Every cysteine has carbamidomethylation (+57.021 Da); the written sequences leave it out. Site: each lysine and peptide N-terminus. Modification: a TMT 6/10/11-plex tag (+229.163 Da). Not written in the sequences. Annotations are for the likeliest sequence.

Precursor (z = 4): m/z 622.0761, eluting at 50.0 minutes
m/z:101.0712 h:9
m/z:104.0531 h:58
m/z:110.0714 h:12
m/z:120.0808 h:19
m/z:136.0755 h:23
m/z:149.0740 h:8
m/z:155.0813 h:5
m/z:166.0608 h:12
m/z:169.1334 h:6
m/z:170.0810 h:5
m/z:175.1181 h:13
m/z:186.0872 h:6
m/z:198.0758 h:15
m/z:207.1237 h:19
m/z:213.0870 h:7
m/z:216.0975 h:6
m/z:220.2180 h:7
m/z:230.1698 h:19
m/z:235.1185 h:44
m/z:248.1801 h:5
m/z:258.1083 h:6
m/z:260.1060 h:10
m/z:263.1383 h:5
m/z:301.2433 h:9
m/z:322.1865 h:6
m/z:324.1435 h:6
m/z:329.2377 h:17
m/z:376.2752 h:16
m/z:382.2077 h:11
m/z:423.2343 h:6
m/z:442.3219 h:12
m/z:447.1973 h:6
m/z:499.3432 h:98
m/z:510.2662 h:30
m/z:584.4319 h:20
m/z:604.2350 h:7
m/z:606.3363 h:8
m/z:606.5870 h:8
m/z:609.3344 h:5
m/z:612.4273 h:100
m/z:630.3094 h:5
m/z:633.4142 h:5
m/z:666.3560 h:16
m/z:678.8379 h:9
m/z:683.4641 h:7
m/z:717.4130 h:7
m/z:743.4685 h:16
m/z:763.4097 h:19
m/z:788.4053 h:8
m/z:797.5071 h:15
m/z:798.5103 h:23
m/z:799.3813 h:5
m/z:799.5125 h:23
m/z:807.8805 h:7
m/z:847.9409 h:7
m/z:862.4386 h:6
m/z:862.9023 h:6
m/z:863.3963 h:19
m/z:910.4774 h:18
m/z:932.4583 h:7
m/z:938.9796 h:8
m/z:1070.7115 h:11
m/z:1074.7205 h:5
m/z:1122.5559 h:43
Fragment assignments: 175.12: y1; 322.19: y2; 423.23: y3; 510.27: y4; 609.33: y5; 666.36: y6; 763.41: y7; 382.21: y7++; 910.48: y8; 1122.56: y10; 630.31: y11++; 678.84: y12++; 807.88: y14++; 329.24: b1; 442.32: b2; 499.34: b3; 612.43: b4; 743.47: b5; 788.41: b12++; 938.98: b15++; 862.90: y15-H2O++; 863.40: y15-NH3++; 301.24: a1; 584.43: a4; 155.08: internal PG; 207.12: internal PH-CO; 213.09: internal PD; 235.12: internal PH; 258.11: internal QE; 260.11: internal MQ; 447.20: internal PHPD; 101.07: immonium Q; 104.05: immonium M; 110.07: immonium H; 120.08: immonium F; 230.17: intact tag
Possible sequences:
1. VLGIMQEEPHPDFPGVSTFR [99%]
Calculated monoisotopic mass: 2484.2674 Da | Precursor error: +3.2 ppm | Backbone bonds with an ion: 17 of 19 | Protein match: Tripartite tricarboxylate transporter substrate binding protein (DQK91_02585, A0A6P1ZQS4) | Protein positions: 217-236 | Taxon: Oceanidesulfovibrio marinus | Observed mass: 2484.275 Da | Order not shown by the fragments: P11-D12

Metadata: Organism of origin: Oceanidesulfovibrio marinus. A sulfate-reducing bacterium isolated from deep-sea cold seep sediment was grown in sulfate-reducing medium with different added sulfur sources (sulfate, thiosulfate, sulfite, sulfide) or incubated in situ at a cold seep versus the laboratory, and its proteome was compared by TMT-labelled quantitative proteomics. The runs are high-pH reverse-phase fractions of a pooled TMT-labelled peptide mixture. Experimental condition: run type: fraction series; strain: CS1; material: cells. Cleaved with trypsin. Instrument: Q Exactive Plus, HCD.